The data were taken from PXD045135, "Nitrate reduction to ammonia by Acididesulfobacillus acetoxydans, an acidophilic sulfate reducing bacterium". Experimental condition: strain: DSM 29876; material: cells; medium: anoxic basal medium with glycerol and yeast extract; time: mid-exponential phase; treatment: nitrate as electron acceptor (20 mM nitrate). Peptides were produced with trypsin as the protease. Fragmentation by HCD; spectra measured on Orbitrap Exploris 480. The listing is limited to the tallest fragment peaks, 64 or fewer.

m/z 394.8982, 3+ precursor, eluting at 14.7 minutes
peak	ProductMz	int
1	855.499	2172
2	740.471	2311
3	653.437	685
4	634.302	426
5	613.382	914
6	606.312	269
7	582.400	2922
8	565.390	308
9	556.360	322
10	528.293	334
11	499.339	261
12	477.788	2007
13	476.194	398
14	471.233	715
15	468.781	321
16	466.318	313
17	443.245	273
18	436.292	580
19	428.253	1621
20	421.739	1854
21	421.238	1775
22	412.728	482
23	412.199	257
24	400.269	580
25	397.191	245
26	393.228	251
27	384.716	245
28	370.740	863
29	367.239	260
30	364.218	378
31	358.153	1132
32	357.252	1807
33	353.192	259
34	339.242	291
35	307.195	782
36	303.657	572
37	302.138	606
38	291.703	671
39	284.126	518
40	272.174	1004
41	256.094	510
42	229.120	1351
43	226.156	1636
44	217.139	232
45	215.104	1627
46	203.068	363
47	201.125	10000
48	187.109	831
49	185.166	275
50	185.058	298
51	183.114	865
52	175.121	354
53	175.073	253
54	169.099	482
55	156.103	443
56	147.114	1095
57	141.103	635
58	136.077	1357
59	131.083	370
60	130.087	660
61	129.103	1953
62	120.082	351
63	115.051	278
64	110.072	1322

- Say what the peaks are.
  147.114 is y1 +K; 357.252 is y3 +PI; 582.400 is y5 +PK; 291.703 is y5²⁺; 653.437 is y6 +A; 740.471 is y7 +S; 370.740 is y7²⁺; 855.499 is y8 +D; 428.253 is y8²⁺; 477.788 is y9²⁺ +V; 229.120 is b2 +DL; 129.103 is y1-H2O; 130.087 is y1-NH3; 339.242 is y3-H2O; 468.781 is y9-H2O²⁺; 201.125 is a2; 141.103 is int(AP-CO); 169.099 is int(AP); 175.073 is int(DS-CO); 185.058 is int(DS-H2O); 187.109 is int(VD-CO); 203.068 is int(DS); 215.104 is int(VD); 226.156 is int(PK); 284.126 is int(VDS-H2O); 302.138 is int(VDS); 436.292 is int(PKPI)

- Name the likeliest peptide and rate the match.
  1) DLVDSAPKPIK 99%
Probably mixed in: GYHLYVGGNGGVKPR, 4+, precursor 394.21. Ions: 175.121 is y1; 272.174 is y2; 358.153 is b3; 400.269 is y3; 499.339 is y4; 556.360 is y5; 613.382 is y6; 634.302 is b5